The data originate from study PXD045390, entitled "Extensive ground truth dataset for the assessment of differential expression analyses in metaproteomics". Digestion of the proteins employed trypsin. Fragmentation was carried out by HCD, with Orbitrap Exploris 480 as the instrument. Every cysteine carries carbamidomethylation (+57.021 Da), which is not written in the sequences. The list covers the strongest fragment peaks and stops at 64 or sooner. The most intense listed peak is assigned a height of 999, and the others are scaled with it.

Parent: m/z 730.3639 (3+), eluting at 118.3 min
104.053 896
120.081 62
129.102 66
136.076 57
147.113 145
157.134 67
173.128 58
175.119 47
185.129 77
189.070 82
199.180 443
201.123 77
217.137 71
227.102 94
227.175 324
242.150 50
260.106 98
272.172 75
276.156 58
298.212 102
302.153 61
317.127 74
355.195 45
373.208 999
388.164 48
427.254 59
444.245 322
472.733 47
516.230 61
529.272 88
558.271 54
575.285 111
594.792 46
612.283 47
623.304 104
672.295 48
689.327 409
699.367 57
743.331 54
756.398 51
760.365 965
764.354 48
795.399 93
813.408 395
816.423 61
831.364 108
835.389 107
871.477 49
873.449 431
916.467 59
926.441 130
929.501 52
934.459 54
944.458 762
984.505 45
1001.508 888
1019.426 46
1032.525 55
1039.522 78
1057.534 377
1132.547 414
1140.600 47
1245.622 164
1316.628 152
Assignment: IIAEGGSAGGMLMGAIANMAPEK (99%)
Mods: none | Calculated mass: 2188.0690 Da | Intensity explained: 85%
Ion assignments:
147.113  y1 +K
276.156  y2 +E
373.208  y3 +P
444.245  y4 +A
575.285  y5 +M
689.327  y6 +N
760.365  y7 +A
873.449  y8 +I
1001.508  y10 +GA
1132.547  y11 +M
1245.622  y12 +L
227.175  b2 +II
298.212  b3 +A
427.254  b4 +E
699.367  b8
813.408  b10 +GG
944.458  b11 +M
1057.534  b12 +L
1316.628  b15 +MGA
129.102  y1-H2O
355.195  y3-H2O
672.295  y6-NH3
795.399  b10-H2O
926.441  b11-H2O
1039.522  b12-H2O
199.180  a2
157.134  internal-IA-CO
185.129  internal-IA
189.070  internal-GM
227.102  internal-PE
242.150  internal-GAI
260.106  internal-MGA
302.153  internal-GML
317.127  internal-ANM
388.164  internal-ANMA
104.053  imm. M